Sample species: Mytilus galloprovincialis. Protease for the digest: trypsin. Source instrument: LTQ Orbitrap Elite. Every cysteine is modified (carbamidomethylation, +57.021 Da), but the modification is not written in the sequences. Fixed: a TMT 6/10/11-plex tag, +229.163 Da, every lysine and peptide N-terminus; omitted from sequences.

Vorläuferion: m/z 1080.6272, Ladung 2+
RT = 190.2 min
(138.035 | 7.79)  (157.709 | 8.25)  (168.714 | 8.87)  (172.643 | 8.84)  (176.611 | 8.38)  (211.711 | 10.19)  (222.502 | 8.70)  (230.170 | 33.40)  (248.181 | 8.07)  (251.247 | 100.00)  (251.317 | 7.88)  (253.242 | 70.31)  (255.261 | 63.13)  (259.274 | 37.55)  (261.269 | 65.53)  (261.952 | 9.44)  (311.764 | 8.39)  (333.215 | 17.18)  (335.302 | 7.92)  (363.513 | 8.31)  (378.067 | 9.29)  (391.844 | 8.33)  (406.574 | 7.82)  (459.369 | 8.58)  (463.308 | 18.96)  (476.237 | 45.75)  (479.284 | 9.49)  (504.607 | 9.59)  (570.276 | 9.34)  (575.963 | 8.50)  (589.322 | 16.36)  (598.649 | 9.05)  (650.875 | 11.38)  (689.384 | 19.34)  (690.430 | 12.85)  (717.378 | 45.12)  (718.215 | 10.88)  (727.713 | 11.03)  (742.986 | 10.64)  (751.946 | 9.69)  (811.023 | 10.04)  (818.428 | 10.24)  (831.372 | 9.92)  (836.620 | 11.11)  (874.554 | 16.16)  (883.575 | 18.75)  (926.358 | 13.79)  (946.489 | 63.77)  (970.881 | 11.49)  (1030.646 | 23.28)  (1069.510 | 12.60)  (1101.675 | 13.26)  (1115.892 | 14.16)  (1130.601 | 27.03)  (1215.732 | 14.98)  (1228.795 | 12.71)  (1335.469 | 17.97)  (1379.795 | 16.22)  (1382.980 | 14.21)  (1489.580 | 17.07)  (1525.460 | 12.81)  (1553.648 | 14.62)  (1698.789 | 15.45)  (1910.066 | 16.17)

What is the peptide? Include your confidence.
MDLQTQIAGVAINLSK
Est. probability: 99%

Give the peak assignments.
230.170 (whole tag), 333.215 (a1), 463.308 (y2), 476.237 (b2), 589.322 (b3), 689.384 (a4), 690.430 (y4), 717.378 (b4), 818.428 (b5), 874.554 (y6), 946.489 (b6), 1030.646 (y8), 1101.675 (y9), 1130.601 (b8)

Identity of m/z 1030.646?
m/z 1030.646: y8, the last 8 residues (GVAINLSK), charge 1+.

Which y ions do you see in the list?
y2, y4, y6, y8 and y9.

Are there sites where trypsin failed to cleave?
Missed cleavages: none.

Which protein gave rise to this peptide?
Uncharacterized protein (MGAL_10B007265, A0A8B6CWU9), residues 52 to 67.